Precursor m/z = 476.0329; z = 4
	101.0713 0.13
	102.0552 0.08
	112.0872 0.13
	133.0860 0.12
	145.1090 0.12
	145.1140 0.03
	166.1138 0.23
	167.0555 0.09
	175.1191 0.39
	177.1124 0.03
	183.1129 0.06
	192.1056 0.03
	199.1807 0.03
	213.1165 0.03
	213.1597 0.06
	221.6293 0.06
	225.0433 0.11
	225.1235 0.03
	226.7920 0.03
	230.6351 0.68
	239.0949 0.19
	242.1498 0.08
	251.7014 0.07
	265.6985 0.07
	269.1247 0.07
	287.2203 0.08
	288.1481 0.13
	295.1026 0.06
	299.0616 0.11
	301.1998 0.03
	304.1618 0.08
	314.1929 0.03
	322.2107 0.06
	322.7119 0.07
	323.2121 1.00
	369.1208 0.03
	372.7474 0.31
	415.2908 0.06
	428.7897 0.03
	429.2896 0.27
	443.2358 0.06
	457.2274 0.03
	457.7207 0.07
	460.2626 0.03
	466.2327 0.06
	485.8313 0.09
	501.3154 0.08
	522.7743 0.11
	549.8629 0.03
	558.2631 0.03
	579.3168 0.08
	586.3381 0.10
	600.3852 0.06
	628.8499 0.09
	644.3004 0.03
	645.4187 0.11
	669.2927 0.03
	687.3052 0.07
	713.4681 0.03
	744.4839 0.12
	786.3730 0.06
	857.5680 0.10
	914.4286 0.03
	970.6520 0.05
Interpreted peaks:
| m/z | ion |
|---|---|
| 101.0713 | immonium Q |
| 102.0552 | immonium E |
| 112.0872 | immonium R-NH3 |
| 145.1090 | cleaved tag |
| 166.1138 | y2++ |
| 175.1191 | y1 |
| 213.1597 | int VL |
| 221.6293 | y3-H2O++ |
| 230.6351 | y3++ |
| 242.1498 | int LQ |
| 265.6985 | b2++ |
| 288.1481 | y4++ |
| 314.1929 | y2-NH3 |
| 323.2121 | b3++ |
| 372.7474 | b4++ |
| 429.2896 | b5++ |
| 443.2358 | y3-NH3 |
| 457.2274 | y7-H2O++ |
| 457.7207 | y7-NH3++ |
| 460.2626 | y3 |
| 466.2327 | y7++ |
| 485.8313 | b6++ |
| 522.7743 | y8++ |
| 549.8629 | b7++ |
| 558.2631 | y4-NH3 |
| 579.3168 | y9++ |
| 600.3852 | int K(itraq4)DVL |
| 628.8499 | y10++ |
| 645.4187 | b3 |
| 687.3052 | y5-NH3 |
| 744.4839 | b4 |
| 786.3730 | y6-NH3 |
| 857.5680 | b5 |
| 914.4286 | y7-NH3 |
| 970.6520 | b6 |
Best match: (itraq4)-LK(itraq4)DVLLQVEDERR (prob. 99%)
Molecular formula: C77[13C]6H145N23[15N]2O25; Calculated monoisotopic mass: 1900.0985 Da; Precursor error: +2.1 ppm; Bond coverage: 10 of 12; Taxon: Mus musculus; Order not fixed by the main ion series: L1-K2, V8-E9

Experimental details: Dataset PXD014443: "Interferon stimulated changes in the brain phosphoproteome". Sample species: Mus musculus. Sample conditions: material: primary astrocytes; extract: singly phosphorylated peptides; fraction: 2. The enzyme used for digestion was trypsin. Run on Q Exactive.